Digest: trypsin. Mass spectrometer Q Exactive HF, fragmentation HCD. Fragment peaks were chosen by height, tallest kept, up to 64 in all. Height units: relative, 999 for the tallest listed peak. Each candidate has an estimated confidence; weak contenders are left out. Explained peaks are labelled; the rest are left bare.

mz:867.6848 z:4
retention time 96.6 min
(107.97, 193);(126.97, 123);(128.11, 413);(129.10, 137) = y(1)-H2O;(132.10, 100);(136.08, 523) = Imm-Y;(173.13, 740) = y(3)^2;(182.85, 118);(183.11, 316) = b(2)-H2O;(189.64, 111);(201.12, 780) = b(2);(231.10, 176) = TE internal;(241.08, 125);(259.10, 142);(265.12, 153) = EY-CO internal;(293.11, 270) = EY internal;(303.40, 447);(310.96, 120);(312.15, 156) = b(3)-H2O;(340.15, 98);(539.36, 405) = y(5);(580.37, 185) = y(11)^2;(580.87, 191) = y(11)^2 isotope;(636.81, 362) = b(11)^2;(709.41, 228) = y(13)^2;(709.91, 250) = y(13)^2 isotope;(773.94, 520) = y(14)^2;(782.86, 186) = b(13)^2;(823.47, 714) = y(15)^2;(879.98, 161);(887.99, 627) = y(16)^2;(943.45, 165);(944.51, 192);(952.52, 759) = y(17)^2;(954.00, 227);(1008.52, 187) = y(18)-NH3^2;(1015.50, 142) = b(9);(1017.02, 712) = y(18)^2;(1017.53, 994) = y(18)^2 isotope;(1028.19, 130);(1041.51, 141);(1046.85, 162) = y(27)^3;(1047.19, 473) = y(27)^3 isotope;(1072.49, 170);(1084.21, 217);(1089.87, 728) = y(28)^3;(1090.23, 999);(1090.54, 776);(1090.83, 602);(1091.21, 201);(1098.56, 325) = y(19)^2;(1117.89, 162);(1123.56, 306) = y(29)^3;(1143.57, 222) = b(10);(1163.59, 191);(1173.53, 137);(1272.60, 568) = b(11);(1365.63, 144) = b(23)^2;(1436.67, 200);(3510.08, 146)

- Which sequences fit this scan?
  VTEGTIREEQEYEEEVEEEPRPAAKPPVVK
Match confidence: very high, 99%

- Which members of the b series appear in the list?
  b2, b9, b10, b11, b13 and b23.